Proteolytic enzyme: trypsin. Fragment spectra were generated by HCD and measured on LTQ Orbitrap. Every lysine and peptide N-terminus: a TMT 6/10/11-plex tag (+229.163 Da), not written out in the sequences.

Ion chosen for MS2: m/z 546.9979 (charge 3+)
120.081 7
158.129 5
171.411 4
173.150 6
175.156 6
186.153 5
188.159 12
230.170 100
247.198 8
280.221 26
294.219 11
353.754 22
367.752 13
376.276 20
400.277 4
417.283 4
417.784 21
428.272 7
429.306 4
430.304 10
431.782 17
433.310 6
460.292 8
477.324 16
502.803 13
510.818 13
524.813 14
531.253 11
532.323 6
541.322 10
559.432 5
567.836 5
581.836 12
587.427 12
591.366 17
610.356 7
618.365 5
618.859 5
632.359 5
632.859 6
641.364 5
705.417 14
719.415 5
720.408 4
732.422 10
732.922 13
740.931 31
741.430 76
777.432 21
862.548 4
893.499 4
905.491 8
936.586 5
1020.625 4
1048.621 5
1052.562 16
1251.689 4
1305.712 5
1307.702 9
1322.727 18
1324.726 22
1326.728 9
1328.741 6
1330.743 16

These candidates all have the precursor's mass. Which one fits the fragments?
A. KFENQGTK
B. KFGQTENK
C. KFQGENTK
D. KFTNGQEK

Best fit: C
Per candidate, the matched b and y ions number 9 for A, 11 for B, 17 for C and 8 for D.

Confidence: 99%
Matched peaks:
376.276  y1+
477.324  y2+
591.366  y3+
720.408  y4+
777.432  y5+
905.491  y6+
1052.562  y7+
587.427  b1+
294.219  b1++
367.752  b2++
862.548  b3+
431.782  b3++
460.292  b4++
1048.621  b5+
524.813  b5++
581.836  b6++
632.359  b7++
559.432  a1+
1020.625  a5+
541.322  precursor-NH3+++
120.081  immonium F
230.170  intact tag
632.859  b7++ M+1